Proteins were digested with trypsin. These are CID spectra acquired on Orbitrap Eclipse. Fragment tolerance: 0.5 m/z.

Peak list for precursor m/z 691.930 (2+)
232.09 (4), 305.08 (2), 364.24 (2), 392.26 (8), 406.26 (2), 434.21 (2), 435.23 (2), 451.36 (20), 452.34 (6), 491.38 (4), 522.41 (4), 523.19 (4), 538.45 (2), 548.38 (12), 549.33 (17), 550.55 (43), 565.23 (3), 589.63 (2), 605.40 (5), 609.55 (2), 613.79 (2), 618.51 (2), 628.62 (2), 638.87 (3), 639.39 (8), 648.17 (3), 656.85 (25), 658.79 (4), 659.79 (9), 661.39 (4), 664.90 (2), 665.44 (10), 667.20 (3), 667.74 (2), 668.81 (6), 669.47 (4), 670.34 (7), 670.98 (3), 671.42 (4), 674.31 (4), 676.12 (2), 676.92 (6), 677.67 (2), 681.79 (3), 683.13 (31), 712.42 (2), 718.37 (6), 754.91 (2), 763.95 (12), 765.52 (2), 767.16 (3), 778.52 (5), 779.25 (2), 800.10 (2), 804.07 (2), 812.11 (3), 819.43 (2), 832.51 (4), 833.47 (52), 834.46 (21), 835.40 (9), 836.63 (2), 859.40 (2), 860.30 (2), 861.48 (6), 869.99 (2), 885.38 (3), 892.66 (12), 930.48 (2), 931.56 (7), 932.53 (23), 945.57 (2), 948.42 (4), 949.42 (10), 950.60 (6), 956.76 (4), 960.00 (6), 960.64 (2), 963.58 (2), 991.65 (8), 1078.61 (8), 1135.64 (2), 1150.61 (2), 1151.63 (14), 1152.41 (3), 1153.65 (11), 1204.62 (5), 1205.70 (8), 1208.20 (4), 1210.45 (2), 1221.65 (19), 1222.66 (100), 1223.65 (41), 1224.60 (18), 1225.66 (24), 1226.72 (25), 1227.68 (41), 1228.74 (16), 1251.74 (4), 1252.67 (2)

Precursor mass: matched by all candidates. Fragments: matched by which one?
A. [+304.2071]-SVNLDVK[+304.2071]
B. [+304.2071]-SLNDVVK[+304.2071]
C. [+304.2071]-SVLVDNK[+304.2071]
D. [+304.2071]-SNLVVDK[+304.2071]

A = [+304.2071]-SVNLDVK[+304.2071].

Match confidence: firm
Peak labels: 364.24: a1 | 392.26: b1 | 451.36: y1 | 452.34: y1 iso1 | 491.38: b2 | 550.55: y2 | 605.40: b3 | 665.44: y3 | 683.13: p-H2O²⁺ | 778.52: y4 | 833.47: b5 | 834.46: b5 iso1 | 892.66: y5 | 932.53: b6 | 991.65: y6